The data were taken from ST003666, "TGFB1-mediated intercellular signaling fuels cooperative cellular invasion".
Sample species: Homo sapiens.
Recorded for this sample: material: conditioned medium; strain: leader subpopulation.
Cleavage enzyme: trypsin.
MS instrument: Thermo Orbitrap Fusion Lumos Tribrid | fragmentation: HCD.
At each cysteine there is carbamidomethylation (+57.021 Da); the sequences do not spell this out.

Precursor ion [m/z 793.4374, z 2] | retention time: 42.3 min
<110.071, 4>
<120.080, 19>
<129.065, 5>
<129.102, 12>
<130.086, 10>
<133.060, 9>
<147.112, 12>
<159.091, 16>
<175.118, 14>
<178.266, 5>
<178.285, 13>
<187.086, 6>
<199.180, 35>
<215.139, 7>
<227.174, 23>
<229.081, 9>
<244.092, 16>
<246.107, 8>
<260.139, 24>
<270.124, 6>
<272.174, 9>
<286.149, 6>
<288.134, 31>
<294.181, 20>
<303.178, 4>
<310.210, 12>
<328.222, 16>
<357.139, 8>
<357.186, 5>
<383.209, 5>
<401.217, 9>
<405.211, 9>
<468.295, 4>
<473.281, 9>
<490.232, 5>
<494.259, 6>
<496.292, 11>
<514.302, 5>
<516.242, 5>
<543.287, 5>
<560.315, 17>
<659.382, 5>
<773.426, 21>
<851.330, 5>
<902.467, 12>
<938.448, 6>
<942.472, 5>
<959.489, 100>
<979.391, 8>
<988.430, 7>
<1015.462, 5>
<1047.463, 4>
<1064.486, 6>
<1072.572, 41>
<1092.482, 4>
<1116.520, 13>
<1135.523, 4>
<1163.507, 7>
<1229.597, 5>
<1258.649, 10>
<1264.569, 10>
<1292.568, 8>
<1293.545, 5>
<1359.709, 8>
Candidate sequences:
#1 LITWIGENVSGLQR	very high
Mods: none
Precursor error: -1.4 ppm
Matched intensity: 62%
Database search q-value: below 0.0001
Protein match: Coactosin-like protein (COTL1, Q14019)
Position in protein: 78-91
Protein's organism: Homo sapiens
Residues the ladder does not order: G11-L12
Peak identities:
y1+: 175.118
y2+: 303.178
y4+: 473.281
y5+: 560.315
y6+: 659.382
y7+: 773.426
y8+: 902.467
y9+: 959.489
y10+: 1072.572
y11+: 1258.649
y12+: 1359.709
b2+: 227.174
b3+: 328.222
b4+: 514.302
y2-NH3+: 286.149
y5-NH3+: 543.287
b3-H2O+: 310.210
b4-H2O+: 496.292
a2+: 199.180
int. IT: 215.139
int. EN: 244.092
int. TW-CO: 260.139
int. TW-H2O: 270.124
int. TW: 288.134
int. ITW-H2O: 383.209
int. ITW: 401.217
imm W: 159.091